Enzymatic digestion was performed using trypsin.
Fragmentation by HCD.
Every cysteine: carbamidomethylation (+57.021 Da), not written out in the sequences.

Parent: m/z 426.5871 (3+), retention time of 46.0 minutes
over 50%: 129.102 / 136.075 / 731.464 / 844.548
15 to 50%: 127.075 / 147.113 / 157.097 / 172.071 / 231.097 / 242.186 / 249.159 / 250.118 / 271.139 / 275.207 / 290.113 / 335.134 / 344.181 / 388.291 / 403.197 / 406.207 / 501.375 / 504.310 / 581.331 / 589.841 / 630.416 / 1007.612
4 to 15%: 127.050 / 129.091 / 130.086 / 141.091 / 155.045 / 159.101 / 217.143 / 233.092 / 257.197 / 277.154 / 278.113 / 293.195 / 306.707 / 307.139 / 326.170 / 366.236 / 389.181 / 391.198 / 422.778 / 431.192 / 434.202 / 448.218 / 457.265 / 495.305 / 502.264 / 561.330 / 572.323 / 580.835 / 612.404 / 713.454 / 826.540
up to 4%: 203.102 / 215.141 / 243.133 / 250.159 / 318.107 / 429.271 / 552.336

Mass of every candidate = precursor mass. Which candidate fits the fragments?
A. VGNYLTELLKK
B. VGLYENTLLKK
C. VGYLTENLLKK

The peptide is VGNYLTELLKK (A).

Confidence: 99%
Peaks accounted for:
129.102	a2
130.086	y1-NH3
136.075	Y immonium
147.113	y1
157.097	b2
172.071	int(GN)
203.102	int(TE-CO)
231.097	int(TE)
242.186	int(LK)
243.133	int(EL)
249.159	int(YL-CO)
250.118	int(NY-CO)
257.197	y2-H2O
271.139	b3
275.207	y2
277.154	int(YL)
278.113	int(NY)
306.707	y5-H2O(2+)
326.170	int(LTE-H2O)
335.134	int(GNY)
344.181	int(LTE)
366.236	y6(2+)
388.291	y3
391.198	int(NYL)
406.207	a4
422.778	y7(2+)
434.202	b4
448.218	int(GNYL)
457.265	int(LTEL)
495.305	y8-H2O(2+)
501.375	y4
504.310	y8(2+)
561.330	y9(2+)
580.835	y10-H2O(2+)
581.331	y10-NH3(2+)
589.841	y10(2+)
612.404	y5-H2O
630.416	y5
713.454	y6-H2O
731.464	y6
826.540	y7-H2O
844.548	y7
1007.612	y8